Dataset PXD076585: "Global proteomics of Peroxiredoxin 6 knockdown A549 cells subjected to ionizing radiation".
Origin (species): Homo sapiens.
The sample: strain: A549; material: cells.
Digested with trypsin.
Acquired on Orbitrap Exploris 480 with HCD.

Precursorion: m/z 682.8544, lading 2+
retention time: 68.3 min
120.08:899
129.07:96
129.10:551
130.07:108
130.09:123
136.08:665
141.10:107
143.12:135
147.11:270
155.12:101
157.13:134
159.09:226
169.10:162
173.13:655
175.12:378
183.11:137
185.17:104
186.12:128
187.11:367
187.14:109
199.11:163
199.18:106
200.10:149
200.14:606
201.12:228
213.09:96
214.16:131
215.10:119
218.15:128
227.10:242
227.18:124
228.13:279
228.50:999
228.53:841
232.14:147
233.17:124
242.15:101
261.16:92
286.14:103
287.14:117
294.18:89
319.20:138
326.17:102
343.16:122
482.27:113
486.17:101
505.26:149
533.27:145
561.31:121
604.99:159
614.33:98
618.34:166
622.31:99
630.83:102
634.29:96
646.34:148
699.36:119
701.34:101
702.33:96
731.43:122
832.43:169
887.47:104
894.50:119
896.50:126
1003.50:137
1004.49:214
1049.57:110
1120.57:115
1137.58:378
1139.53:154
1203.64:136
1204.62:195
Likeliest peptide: (cam)-AVENYLIQMAR (prob. 80%)
Annotated peaks:
b1: 129.07
immonium Y: 136.08
y1: 175.12
a2: 200.14
b2: 228.13
internal VEN: 343.16
y4: 505.26
y5: 618.34
b5: 634.29
y6: 731.43
y7: 894.50
y9: 1137.58